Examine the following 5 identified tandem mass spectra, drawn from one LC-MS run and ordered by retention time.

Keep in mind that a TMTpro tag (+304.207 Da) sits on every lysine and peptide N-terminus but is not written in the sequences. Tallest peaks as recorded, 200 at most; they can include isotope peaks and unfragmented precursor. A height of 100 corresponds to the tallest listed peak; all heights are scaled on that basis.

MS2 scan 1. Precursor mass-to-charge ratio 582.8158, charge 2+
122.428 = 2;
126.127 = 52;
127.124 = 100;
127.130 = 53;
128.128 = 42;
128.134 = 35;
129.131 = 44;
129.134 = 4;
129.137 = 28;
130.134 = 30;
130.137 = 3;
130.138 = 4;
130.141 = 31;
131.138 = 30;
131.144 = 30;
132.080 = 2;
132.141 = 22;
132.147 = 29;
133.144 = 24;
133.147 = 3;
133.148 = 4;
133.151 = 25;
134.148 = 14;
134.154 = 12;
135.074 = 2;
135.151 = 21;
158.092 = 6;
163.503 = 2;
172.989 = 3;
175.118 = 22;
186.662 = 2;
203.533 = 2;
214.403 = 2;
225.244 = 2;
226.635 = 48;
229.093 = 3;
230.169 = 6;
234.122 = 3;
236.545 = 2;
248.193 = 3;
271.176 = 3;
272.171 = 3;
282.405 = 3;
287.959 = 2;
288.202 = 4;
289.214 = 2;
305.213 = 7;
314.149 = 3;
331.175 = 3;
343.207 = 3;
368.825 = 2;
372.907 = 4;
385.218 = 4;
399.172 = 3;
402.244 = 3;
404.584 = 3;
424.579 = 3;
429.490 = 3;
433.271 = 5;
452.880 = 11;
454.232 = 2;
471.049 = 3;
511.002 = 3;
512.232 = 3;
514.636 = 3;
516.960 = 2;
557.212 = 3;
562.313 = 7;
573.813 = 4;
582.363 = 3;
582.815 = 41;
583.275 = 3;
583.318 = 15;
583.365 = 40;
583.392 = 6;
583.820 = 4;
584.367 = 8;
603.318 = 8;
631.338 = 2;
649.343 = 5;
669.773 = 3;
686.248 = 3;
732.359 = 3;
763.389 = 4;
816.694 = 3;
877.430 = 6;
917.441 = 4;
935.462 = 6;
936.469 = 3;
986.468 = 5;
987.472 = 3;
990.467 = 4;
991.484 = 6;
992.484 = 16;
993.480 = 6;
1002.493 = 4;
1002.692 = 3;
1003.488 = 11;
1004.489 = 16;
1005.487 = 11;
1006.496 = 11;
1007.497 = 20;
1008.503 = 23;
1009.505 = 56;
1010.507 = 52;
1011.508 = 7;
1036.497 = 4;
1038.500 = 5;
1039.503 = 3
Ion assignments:
y1	175.118
y2	288.202
y3	402.244
y5	603.318
y6	732.359
b1	433.271
b2	562.313
b3	649.343
b4	763.389
b5	877.430
y1-NH3	158.092
y2-NH3	271.176
y3-NH3	385.218
b3-H2O	631.338
precursor-H2O++	573.813
precursor++	582.815
whole tag	305.213
reporter ion	126.127
reporter ion	127.124
reporter ion	127.130
reporter ion	128.128
reporter ion	128.134
reporter ion	129.131
reporter ion	129.134
reporter ion	129.137
reporter ion	130.134
reporter ion	130.137
reporter ion	130.138
reporter ion	130.141
reporter ion	131.138
reporter ion	131.144
reporter ion	132.141
reporter ion	132.147
reporter ion	133.144
reporter ion	133.147
reporter ion	133.148
reporter ion	133.151
reporter ion	134.148
reporter ion	134.154
reporter ion	135.151
precursor++ isotope	583.318
precursor++ 2nd isotope	583.820
First choice: QESNNLR
Probability: 99%

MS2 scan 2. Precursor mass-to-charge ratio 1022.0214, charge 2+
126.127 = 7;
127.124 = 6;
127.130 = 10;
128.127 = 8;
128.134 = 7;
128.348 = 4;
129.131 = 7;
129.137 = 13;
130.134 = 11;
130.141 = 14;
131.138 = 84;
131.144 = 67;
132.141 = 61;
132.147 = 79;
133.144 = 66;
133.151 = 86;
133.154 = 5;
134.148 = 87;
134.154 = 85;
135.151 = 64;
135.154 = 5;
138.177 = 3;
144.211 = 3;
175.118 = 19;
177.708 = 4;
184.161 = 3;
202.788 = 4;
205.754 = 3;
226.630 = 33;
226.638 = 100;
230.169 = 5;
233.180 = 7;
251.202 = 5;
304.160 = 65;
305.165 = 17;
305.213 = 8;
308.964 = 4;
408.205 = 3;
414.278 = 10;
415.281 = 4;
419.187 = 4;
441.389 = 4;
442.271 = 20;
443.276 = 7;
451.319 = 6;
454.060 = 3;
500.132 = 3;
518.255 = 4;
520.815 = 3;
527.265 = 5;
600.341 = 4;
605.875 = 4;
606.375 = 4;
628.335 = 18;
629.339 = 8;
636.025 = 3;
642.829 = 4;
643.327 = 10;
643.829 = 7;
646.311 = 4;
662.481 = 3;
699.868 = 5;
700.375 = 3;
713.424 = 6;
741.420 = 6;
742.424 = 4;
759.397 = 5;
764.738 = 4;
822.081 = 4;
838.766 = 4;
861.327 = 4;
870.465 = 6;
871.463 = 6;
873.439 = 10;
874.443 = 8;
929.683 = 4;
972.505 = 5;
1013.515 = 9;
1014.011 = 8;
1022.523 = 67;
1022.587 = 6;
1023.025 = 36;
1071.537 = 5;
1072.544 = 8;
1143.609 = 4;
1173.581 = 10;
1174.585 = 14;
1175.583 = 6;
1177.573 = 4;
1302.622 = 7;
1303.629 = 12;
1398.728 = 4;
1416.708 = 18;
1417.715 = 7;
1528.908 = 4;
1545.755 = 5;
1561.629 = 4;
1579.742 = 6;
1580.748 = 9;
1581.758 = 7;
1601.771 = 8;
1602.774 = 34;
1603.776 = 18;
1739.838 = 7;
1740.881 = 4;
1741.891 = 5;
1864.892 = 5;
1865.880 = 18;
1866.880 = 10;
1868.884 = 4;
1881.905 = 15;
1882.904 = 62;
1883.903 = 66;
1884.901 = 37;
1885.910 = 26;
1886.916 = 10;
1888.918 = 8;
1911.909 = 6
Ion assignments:
y1	175.118
y2	304.160
y3	419.187
y4	518.255
y5	646.311
y6	759.397
y7	873.439
y8	972.505
y10	1173.581
y11	1302.622
y14	1601.771
b1	442.271
b3	628.335
b4	741.420
b5	870.465
b7	1071.537
b9++	642.829
b7-H2O++	527.265
a1	414.278
a3	600.341
a4	713.424
precursor-NH3++	1013.515
whole tag	305.213
reporter ion	126.127
reporter ion	127.124
reporter ion	127.130
reporter ion	128.127
reporter ion	128.134
reporter ion	129.131
reporter ion	129.137
reporter ion	130.134
reporter ion	130.141
reporter ion	131.138
reporter ion	131.144
reporter ion	132.141
reporter ion	132.147
reporter ion	133.144
reporter ion	133.151
reporter ion	133.154
reporter ion	134.148
reporter ion	134.154
reporter ion	135.151
reporter ion	135.154
y2 isotope	305.165
a1 isotope	415.281
b1 isotope	443.276
b3 isotope	629.339
b4 isotope	742.424
b5 isotope	871.463
y7 isotope	874.443
precursor-NH3++ isotope	1014.011
y10 isotope	1174.585
y10 2nd isotope	1175.583
First choice: HGEIESNVNLQVDER
Probability: 99%

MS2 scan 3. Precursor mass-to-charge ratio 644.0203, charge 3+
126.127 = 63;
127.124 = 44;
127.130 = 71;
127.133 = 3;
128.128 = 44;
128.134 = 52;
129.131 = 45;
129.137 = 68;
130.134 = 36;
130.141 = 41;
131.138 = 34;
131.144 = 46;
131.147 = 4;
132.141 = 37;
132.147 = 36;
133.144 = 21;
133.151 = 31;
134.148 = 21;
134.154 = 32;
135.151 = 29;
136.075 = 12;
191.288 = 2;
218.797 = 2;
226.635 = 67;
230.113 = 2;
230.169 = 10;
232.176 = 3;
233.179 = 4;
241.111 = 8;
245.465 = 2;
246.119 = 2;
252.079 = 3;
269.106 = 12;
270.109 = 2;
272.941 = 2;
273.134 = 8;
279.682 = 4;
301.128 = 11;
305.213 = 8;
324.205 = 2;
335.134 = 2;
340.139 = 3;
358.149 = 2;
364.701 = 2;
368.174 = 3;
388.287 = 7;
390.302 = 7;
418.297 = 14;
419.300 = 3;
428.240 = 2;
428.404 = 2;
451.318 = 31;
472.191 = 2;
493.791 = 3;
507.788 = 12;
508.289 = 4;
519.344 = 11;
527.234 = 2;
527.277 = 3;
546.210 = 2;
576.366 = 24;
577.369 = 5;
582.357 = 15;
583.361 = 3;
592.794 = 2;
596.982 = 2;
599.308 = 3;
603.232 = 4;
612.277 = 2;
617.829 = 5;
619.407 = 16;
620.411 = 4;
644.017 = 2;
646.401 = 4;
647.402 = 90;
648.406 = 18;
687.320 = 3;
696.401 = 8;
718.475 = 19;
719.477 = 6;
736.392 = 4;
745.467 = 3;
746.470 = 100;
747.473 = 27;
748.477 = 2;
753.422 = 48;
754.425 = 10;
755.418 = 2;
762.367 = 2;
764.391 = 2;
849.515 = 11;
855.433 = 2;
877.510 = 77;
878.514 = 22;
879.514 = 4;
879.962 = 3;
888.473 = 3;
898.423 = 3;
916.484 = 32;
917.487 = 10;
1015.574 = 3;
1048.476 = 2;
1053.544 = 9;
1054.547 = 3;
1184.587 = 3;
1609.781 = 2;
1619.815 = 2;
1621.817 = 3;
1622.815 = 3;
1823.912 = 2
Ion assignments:
y1	451.318
y2	582.357
y3	696.401
y4	753.422
y5	916.484
y6	1053.544
y6++	527.277
y7	1184.587
y7++	592.794
b1	418.297
b2	519.344
b3	576.366
b4	647.402
b5	746.470
b6	877.510
b7++	507.788
b9++	617.829
y4-NH3	736.392
a1	390.302
a4	619.407
a5	718.475
a6	849.515
precursor+++	644.017
internal-TGA	230.113
internal-MH-CO	241.111
internal-MH	269.106
internal-HY-CO	273.134
internal-HY	301.128
internal-YGN	335.134
internal-HYG	358.149
internal-VMH	368.174
internal-HYGN	472.191
imm(Y)	136.075
whole tag	305.213
reporter ion	126.127
reporter ion	127.124
reporter ion	127.130
reporter ion	127.133
reporter ion	128.128
reporter ion	128.134
reporter ion	129.131
reporter ion	129.137
reporter ion	130.134
reporter ion	130.141
reporter ion	131.138
reporter ion	131.144
reporter ion	131.147
reporter ion	132.141
reporter ion	132.147
reporter ion	133.144
reporter ion	133.151
reporter ion	134.148
reporter ion	134.154
reporter ion	135.151
internal-MH isotope	270.109
b1 isotope	419.300
b7++ isotope	508.289
b3 isotope	577.369
y2 isotope	583.361
a4 isotope	620.411
b4 isotope	648.406
a5 isotope	719.477
b5 isotope	747.473
b5 2nd isotope	748.477
y4 isotope	754.425
b6 isotope	878.514
b6 2nd isotope	879.514
y5 isotope	917.487
y6 isotope	1054.547
First choice: LTGAVMHYGNMK
Probability: 99%

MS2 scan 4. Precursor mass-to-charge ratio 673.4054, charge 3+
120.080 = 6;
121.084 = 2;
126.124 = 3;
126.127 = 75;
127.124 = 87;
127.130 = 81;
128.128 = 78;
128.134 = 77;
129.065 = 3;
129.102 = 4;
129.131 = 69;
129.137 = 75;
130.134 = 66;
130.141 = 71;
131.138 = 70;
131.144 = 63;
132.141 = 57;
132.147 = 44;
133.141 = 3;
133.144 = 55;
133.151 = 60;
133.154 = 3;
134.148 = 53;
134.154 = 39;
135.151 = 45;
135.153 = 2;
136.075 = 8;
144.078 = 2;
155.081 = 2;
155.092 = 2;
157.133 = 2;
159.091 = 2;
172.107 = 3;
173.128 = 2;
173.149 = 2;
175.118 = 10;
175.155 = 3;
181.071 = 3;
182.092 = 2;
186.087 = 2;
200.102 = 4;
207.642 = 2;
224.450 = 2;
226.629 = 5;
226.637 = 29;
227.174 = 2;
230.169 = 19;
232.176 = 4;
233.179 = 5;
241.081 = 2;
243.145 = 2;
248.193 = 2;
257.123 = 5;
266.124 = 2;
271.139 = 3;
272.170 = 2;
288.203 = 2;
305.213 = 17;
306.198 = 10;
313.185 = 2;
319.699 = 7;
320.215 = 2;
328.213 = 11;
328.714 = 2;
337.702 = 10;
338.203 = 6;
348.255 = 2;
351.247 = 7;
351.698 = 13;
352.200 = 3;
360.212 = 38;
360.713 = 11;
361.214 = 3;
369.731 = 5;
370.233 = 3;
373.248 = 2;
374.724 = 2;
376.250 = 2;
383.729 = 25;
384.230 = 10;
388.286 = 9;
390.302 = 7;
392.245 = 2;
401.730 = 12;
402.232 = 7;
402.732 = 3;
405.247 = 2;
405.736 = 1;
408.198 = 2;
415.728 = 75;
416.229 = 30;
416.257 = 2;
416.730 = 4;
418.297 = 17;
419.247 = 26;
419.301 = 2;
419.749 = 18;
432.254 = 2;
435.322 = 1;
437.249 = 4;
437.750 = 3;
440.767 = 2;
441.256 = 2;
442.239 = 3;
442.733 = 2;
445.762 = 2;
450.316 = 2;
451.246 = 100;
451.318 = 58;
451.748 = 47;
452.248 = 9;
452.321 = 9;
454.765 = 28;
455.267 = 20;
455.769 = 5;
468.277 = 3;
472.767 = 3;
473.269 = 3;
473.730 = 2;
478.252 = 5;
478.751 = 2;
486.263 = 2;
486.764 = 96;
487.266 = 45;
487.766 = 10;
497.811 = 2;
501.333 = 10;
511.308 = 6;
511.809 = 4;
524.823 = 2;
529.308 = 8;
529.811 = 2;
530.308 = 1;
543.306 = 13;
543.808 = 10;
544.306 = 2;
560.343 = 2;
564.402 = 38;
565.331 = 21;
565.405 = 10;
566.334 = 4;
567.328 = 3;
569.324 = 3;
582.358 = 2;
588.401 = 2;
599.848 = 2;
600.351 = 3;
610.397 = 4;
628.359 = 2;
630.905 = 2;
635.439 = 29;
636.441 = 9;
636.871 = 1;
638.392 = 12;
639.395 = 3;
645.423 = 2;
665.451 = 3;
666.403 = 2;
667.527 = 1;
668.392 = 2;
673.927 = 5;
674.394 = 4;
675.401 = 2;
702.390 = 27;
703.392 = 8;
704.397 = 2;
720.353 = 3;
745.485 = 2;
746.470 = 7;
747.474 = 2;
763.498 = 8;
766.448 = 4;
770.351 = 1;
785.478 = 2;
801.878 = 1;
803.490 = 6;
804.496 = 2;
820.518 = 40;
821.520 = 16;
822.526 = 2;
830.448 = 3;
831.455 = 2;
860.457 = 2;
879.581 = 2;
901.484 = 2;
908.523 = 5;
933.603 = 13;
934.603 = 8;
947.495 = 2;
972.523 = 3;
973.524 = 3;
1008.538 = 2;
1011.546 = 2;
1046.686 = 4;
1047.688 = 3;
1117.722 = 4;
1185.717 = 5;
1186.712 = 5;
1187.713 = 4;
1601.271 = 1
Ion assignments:
y1	451.318
y2	564.402
y3	635.439
y4	763.498
y5	820.518
y6	933.603
y7	1046.686
y8	1117.722
b1	418.297
b2	565.331
b3	702.390
b3++	351.698
b4	830.448
b4++	415.728
b5	901.484
b5++	451.246
b6	972.523
b6++	486.764
b7++	543.306
b8++	599.848
b9++	628.359
y4-H2O	745.485
y4-NH3	746.470
y5-NH3	803.490
b2-CH4SO	501.333
b3-CH4SO	638.392
b4-CH4SO	766.448
b5-H2O++	442.239
b5-NH3++	442.733
b6-CH4SO	908.523
b6-NH3++	478.252
a1	390.302
internal-QA-CO	172.107
internal-GQ	186.087
internal-QA	200.102
internal-LL	227.174
internal-GQA	257.123
internal-HQ	266.124
internal-QAA	271.139
internal-QAL	313.185
internal-HQAA	408.198
whole tag	305.213
reporter ion	126.124
reporter ion	126.127
reporter ion	127.124
reporter ion	127.130
reporter ion	128.128
reporter ion	128.134
reporter ion	129.131
reporter ion	129.137
reporter ion	130.134
reporter ion	130.141
reporter ion	131.138
reporter ion	131.144
reporter ion	132.141
reporter ion	132.147
reporter ion	133.141
reporter ion	133.144
reporter ion	133.151
reporter ion	133.154
reporter ion	134.148
reporter ion	134.154
reporter ion	135.151
reporter ion	135.153
b3++ isotope	352.200
b4++ isotope	416.229
b4++ 2nd isotope	416.730
b1 isotope	419.301
b5++ isotope	451.748
b5++ 2nd isotope	452.248
y1 isotope	452.321
b6-NH3++ isotope	478.751
b6++ isotope	487.266
b6++ 2nd isotope	487.766
b7++ isotope	543.808
b7++ 2nd isotope	544.306
y2 isotope	565.405
b2 isotope	566.334
y3 isotope	636.441
b3-CH4SO isotope	639.395
b3 isotope	703.392
b3 2nd isotope	704.397
y4-NH3 isotope	747.474
y5-NH3 isotope	804.496
y5 isotope	821.520
y5 2nd isotope	822.526
b4 isotope	831.455
y6 isotope	934.603
b6 isotope	973.524
y7 isotope	1047.688
First choice: LM[+15.9949]HQAALLGQALK
Probability: 99%

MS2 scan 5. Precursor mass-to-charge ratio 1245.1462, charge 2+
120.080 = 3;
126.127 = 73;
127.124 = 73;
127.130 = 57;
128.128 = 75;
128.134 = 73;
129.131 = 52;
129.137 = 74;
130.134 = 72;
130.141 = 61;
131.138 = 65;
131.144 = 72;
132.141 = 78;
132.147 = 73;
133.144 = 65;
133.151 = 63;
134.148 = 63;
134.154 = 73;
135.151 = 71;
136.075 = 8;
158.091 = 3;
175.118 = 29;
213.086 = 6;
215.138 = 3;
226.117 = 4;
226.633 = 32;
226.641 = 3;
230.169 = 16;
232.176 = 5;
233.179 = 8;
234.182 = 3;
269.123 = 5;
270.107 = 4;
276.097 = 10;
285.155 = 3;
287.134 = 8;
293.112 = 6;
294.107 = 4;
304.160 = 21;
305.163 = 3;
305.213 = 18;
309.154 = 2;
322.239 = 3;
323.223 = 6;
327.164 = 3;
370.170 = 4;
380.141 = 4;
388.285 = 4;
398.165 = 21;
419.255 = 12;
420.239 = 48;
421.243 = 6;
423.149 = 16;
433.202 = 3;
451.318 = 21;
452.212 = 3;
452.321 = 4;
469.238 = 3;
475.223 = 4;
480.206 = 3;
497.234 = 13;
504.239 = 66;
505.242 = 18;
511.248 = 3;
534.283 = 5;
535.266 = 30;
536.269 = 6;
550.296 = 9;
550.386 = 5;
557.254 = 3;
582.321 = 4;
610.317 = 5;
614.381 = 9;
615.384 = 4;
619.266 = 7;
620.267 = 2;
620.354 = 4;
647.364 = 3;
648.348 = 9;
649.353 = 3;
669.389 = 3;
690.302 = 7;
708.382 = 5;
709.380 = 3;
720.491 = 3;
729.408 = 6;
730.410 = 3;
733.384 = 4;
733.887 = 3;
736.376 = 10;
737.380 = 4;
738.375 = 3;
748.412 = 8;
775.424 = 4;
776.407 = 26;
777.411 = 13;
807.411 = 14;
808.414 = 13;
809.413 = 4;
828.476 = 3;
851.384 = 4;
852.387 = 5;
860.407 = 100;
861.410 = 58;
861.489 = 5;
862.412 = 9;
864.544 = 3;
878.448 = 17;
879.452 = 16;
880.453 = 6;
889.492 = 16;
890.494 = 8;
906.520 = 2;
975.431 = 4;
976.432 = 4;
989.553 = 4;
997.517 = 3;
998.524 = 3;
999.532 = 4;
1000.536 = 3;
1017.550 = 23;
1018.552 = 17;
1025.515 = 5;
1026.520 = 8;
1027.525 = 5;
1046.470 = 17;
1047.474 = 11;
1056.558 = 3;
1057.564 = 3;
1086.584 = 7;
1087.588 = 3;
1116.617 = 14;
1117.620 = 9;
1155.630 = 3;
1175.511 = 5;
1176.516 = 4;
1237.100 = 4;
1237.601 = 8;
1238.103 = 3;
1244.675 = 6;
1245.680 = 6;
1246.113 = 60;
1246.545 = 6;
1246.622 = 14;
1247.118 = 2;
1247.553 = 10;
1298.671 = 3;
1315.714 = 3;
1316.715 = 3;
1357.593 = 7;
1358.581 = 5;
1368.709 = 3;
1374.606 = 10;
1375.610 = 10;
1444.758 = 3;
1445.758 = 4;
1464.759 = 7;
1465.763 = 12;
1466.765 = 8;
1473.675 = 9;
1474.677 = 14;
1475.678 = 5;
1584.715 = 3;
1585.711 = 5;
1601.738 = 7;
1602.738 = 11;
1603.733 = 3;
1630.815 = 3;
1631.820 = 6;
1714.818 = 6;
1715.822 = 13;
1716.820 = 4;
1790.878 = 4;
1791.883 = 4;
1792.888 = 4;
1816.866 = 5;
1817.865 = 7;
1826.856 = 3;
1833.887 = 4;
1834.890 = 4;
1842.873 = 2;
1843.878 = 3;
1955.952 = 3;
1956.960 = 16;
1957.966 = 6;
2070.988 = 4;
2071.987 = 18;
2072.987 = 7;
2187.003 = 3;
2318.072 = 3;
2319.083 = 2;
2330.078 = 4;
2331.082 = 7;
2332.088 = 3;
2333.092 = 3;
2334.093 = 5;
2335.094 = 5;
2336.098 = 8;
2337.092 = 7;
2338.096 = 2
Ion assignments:
y1	451.318
y2	614.381
y3	729.408
y4	828.476
y6	999.532
y7	1056.558
y8	1155.630
y11	1464.759
b1	419.255
b2	550.296
b3	736.376
b4	807.411
b5	878.448
b6	1025.515
a3	708.382
a6	997.517
imm(F)	120.080
imm(Y)	136.075
whole tag	305.213
reporter ion	126.127
reporter ion	127.124
reporter ion	127.130
reporter ion	128.128
reporter ion	128.134
reporter ion	129.131
reporter ion	129.137
reporter ion	130.134
reporter ion	130.141
reporter ion	131.138
reporter ion	131.144
reporter ion	132.141
reporter ion	132.147
reporter ion	133.144
reporter ion	133.151
reporter ion	134.148
reporter ion	134.154
reporter ion	135.151
y1 isotope	452.321
y2 isotope	615.384
a3 isotope	709.380
y3 isotope	730.410
b3 isotope	737.380
b4 isotope	808.414
b4 2nd isotope	809.413
b5 isotope	879.452
b5 2nd isotope	880.453
a6 isotope	998.524
y6 isotope	1000.536
y7 isotope	1057.564
y11 isotope	1465.763
y11 2nd isotope	1466.765
First choice: NMWAAFPPDVGGNVDYK
Probability: 90%

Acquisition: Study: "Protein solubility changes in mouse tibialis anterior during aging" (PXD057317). The biological material was derived from Mus musculus. The proteins underwent trypsin digestion. Mass spectrometer: Orbitrap Exploris 480. Fragmentation method: HCD.